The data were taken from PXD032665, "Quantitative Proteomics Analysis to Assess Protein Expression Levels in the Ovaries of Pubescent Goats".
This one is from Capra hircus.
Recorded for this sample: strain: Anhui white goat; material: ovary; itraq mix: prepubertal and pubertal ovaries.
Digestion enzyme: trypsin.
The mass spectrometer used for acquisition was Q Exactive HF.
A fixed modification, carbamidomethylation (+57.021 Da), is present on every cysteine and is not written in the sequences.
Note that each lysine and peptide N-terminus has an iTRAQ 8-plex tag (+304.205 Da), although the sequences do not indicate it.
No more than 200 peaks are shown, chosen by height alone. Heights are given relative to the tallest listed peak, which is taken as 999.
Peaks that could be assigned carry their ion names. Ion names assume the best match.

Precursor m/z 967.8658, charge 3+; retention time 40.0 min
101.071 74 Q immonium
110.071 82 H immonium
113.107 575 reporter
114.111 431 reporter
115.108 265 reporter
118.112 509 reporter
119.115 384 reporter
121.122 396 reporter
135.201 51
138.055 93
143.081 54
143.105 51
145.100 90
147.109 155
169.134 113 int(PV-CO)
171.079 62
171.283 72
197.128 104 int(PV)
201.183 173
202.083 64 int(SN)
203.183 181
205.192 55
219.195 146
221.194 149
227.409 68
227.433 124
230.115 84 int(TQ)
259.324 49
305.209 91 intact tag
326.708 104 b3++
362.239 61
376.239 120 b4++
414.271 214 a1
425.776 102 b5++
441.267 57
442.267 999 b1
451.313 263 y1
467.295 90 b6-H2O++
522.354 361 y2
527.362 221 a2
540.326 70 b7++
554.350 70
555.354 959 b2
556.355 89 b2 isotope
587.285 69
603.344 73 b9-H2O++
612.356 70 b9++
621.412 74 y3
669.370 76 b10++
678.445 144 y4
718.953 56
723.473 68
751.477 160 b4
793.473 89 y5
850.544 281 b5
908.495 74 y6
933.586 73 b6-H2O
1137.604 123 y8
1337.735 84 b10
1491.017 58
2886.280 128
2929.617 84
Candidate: HIPVVTQGSNVQSLTQDDGVAK
Reliability: almost certain
Chemical formula: C111[13C]14H209N35[15N]2O41
Monoisotopic mass: 2900.5817 Da
Precursor error: -2.1 ppm
Explained intensity: 78%
Neutral mass: 2900.576 Da
Order taken from the database: T6-Q7, G8-S9, V11-L14, T15-Q16